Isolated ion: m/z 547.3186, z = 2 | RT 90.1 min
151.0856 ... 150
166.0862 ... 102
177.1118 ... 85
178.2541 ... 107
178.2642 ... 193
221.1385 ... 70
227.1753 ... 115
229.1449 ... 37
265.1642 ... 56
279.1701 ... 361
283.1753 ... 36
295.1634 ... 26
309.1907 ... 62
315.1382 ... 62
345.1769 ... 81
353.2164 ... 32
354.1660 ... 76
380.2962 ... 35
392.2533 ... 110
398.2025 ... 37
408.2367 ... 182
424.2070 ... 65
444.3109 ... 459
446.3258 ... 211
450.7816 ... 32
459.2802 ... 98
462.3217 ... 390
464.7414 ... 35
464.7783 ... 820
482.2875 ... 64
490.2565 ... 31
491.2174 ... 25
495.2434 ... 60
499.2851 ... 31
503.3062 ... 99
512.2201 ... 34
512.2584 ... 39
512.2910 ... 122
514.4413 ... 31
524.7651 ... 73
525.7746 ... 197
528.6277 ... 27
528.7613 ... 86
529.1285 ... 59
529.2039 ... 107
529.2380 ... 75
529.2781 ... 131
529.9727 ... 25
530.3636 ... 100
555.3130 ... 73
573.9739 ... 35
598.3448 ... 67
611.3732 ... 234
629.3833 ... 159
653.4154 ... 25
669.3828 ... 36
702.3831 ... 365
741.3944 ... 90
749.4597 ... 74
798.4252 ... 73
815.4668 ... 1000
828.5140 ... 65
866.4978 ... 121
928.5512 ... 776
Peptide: KESPLFLLF
Conf.: 99%
Modified residues: none; Precursor error: +0.7 ppm; Backbone bonds with an ion: 5 of 8; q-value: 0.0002; Neutral mass: 1092.623 Da
Peaks accounted for:
y1 166.0862
int LL 227.1753
y2 279.1701
b3 345.1769
y3 392.2533
b7++ 408.2367
b8++ 464.7783
b5 555.3130
b6 702.3831
y6 749.4597
b7 815.4668
b8 928.5512

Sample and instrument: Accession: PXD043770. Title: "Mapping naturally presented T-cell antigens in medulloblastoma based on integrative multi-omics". The specimen is from Homo sapiens. Prep note: protease digestion skipped. Fragmentation was carried out by CID, with Orbitrap Fusion Lumos as the instrument.